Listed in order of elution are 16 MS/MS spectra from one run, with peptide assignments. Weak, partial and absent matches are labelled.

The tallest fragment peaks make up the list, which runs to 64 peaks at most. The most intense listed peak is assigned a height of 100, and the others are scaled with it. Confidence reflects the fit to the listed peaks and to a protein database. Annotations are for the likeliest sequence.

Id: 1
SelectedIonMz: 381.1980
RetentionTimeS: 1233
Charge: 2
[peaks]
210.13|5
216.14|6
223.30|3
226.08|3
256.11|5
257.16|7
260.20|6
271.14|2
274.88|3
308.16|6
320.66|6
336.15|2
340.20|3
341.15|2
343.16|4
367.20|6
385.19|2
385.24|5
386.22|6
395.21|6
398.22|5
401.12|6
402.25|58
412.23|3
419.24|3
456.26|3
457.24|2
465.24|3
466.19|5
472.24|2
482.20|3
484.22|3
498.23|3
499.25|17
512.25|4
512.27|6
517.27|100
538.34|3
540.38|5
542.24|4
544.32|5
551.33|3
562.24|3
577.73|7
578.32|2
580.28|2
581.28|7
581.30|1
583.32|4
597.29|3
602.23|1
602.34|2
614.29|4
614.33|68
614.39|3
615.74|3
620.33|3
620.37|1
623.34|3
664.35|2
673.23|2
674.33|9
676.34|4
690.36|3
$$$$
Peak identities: -
Candidate: no confident match

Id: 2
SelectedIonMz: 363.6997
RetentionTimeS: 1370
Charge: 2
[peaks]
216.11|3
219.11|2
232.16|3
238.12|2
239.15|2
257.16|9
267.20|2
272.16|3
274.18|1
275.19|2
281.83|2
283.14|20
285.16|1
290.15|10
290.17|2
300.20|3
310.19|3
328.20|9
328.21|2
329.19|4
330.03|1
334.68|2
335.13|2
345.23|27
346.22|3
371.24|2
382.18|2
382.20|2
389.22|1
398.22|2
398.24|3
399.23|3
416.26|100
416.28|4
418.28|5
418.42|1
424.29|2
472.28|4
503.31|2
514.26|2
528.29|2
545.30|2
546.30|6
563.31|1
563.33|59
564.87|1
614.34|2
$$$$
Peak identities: -
Candidate: no reliable match

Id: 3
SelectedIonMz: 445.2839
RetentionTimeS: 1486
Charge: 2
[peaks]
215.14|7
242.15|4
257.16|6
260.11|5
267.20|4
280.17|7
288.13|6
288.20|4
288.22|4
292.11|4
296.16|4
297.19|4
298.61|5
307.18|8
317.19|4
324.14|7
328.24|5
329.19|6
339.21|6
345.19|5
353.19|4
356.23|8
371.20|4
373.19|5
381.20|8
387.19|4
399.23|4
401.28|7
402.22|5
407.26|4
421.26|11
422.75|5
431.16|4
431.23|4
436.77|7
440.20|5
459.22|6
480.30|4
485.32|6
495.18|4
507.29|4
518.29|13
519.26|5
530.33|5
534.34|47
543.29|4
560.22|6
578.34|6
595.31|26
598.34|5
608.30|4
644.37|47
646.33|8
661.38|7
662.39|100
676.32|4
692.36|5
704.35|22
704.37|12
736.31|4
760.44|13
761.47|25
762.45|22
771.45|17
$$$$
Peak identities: -
Candidate: no confident match

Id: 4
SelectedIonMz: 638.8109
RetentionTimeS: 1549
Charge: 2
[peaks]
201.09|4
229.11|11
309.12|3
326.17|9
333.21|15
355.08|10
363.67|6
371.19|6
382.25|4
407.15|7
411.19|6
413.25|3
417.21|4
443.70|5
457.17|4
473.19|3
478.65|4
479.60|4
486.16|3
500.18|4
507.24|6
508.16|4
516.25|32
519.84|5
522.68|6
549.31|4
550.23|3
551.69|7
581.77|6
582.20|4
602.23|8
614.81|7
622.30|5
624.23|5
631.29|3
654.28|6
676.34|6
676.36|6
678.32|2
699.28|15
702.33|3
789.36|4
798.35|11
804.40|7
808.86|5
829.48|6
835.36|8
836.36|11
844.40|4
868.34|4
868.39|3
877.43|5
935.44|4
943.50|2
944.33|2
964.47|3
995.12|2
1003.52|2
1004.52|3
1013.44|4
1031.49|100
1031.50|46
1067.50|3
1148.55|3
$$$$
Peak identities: -
Candidate: unknown

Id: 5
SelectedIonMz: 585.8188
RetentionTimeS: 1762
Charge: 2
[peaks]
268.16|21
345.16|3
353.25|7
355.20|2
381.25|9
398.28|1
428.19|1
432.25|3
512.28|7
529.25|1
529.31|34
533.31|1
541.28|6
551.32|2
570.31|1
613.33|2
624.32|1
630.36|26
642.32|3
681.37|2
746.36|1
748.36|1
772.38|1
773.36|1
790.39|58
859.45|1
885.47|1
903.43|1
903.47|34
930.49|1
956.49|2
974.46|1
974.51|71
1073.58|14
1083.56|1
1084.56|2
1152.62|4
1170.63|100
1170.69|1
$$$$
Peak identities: -
Candidate: unassigned

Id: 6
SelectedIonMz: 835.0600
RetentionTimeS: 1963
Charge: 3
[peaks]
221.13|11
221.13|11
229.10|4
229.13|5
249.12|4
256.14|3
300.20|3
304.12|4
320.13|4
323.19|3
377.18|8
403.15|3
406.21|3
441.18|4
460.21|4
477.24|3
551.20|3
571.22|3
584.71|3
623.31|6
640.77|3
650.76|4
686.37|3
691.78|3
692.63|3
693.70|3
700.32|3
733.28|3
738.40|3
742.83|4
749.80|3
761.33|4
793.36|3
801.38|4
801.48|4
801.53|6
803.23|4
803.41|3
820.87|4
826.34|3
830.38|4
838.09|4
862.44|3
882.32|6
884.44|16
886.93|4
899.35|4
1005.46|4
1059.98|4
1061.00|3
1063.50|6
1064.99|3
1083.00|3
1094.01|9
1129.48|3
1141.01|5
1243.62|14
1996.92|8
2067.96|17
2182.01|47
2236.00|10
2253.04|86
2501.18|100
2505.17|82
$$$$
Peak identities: -
Candidate: no reliable match
Part of the spectrum fits: TFAGGADDYMTKPFHKDEMIAR (3+), giving 1243.62 -> y10, 1996.92 -> y16, 2067.96 -> y17, 2182.01 -> y19, 2253.04 -> y20

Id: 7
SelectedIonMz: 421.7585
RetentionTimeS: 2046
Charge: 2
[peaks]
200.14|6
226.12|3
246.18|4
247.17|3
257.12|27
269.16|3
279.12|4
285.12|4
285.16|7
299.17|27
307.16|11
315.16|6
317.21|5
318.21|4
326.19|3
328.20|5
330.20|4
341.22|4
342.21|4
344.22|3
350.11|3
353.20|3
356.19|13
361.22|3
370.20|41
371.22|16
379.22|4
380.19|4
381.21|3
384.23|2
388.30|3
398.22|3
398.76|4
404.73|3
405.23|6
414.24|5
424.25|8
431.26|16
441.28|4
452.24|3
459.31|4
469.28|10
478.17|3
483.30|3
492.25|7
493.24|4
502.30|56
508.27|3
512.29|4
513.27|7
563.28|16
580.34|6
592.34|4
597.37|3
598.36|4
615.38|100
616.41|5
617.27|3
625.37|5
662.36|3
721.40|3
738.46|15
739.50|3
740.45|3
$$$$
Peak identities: -
Candidate: no confident match

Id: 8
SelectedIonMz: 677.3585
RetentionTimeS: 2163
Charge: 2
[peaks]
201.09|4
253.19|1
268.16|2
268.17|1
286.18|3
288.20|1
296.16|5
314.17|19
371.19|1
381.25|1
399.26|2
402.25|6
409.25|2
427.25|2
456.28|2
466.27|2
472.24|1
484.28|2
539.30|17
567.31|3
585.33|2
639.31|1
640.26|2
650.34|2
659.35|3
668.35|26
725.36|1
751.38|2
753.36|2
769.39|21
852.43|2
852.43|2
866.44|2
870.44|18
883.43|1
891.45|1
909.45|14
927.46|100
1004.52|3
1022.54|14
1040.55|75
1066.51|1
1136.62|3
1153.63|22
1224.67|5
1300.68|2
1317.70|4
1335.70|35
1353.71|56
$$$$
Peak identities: -
Candidate: no confident match

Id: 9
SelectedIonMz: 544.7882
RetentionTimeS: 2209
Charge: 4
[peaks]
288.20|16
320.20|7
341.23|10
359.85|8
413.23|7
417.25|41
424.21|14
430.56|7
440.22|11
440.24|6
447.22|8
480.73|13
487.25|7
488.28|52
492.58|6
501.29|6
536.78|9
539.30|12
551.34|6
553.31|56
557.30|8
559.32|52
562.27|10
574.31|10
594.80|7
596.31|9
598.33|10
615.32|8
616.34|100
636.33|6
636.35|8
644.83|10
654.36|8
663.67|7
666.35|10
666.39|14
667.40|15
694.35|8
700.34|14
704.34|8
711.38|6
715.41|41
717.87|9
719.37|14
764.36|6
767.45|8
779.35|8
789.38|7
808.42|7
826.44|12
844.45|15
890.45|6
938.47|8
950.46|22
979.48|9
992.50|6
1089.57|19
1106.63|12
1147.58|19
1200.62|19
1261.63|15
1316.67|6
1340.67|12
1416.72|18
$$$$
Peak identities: -
Candidate: unidentified

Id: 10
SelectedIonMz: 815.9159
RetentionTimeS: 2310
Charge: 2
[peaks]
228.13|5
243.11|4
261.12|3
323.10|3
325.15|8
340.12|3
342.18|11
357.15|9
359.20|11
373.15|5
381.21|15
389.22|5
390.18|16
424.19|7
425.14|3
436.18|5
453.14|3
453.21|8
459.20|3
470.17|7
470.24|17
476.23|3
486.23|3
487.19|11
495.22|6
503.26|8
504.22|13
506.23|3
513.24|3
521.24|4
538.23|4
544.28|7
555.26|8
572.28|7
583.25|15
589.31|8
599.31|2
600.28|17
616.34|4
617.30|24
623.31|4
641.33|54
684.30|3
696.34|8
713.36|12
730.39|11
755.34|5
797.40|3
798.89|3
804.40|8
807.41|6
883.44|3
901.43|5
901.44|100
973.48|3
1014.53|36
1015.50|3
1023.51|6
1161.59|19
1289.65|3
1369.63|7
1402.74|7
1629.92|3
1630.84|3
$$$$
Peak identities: -
Candidate: none found

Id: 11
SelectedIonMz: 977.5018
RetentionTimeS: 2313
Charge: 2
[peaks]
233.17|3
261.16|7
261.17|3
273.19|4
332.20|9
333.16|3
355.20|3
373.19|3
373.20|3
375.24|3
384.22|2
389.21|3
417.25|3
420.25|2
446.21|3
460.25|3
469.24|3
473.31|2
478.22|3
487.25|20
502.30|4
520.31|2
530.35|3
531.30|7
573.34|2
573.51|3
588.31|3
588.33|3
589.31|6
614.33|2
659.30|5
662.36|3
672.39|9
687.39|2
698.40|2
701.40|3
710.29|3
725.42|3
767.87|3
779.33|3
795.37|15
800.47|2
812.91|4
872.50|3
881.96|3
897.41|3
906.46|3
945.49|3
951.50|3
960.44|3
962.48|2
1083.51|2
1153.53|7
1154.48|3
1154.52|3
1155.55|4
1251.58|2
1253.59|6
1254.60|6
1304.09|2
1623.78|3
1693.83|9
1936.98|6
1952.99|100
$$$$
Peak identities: -
Candidate: no reliable match
Part of the spectrum fits: FLAAQGLVAWTHGNNPEK (2+), giving 261.16 -> b2, 332.20 -> b3, 487.25 -> y4, 531.30 -> b5, 701.40 -> b7, 800.47 -> b8

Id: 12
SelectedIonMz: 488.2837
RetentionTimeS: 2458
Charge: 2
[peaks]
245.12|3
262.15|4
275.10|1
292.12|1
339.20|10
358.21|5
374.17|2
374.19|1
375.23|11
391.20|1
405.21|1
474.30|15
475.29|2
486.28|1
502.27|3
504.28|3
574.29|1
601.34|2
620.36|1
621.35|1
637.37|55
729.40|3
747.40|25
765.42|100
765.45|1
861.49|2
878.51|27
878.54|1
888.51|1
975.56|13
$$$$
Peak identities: -
Candidate: unidentified

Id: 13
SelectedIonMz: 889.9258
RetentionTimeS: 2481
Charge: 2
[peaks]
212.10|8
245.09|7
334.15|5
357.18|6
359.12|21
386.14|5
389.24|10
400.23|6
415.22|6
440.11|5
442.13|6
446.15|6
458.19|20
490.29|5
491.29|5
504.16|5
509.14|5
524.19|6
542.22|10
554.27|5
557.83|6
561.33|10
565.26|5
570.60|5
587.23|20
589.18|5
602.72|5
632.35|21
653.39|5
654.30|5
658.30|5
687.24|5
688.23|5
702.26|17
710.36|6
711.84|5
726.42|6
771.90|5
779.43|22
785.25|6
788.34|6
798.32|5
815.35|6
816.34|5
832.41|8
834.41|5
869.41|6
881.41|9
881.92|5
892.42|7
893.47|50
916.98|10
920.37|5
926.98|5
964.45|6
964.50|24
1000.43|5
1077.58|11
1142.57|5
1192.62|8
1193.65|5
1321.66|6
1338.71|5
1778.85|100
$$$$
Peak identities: -
Candidate: none found

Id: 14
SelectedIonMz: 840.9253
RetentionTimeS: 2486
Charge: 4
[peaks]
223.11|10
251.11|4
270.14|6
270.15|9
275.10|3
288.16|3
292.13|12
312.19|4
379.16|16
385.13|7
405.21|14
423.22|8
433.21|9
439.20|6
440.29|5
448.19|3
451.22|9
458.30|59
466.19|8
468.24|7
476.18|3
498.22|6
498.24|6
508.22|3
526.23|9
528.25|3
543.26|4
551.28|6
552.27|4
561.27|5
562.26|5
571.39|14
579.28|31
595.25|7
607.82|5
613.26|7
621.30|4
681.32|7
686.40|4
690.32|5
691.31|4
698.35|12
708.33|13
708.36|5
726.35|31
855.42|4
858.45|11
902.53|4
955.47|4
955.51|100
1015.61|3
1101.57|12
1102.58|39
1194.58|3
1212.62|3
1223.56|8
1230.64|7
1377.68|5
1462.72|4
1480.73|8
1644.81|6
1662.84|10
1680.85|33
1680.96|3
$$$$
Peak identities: -
Candidate: unassigned

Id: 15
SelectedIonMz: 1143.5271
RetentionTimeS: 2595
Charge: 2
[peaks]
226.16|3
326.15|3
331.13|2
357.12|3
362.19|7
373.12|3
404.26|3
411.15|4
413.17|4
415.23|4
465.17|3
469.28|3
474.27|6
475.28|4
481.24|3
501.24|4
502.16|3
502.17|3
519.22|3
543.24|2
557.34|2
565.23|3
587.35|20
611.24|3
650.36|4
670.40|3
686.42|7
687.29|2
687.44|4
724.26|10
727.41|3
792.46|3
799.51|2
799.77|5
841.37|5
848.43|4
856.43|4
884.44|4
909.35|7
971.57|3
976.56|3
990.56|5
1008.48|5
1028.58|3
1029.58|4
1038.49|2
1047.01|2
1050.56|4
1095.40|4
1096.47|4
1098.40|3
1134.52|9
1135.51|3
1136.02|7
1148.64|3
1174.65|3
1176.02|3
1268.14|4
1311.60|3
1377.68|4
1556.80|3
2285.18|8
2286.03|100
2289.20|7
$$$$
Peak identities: -
Candidate: unassigned

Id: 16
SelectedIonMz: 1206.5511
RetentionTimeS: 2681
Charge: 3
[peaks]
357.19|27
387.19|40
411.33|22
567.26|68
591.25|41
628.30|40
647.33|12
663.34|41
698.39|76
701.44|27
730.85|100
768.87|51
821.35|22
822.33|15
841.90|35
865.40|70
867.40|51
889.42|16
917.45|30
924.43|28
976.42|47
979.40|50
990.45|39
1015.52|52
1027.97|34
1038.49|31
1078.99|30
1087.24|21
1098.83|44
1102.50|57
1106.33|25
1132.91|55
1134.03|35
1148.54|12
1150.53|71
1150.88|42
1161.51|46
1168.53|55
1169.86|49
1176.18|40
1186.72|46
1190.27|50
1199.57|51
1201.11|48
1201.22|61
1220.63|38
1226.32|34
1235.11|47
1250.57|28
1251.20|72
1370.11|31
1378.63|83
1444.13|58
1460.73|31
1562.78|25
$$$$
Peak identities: -
Candidate: none found

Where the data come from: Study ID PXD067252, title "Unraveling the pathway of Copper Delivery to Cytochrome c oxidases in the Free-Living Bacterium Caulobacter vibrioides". This one is from Caulobacter vibrioides NA1000. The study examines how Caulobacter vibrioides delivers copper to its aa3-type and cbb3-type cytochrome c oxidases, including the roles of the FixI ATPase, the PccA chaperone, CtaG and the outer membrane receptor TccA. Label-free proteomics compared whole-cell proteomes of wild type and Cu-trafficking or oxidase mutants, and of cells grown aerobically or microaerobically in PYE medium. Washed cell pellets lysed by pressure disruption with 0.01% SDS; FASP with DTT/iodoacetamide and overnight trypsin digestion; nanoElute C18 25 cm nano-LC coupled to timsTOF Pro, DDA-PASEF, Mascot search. Sample conditions: strain: NA1000; material: whole cells. enzyme=trypsin. Note that the instrument was timsTOF Pro.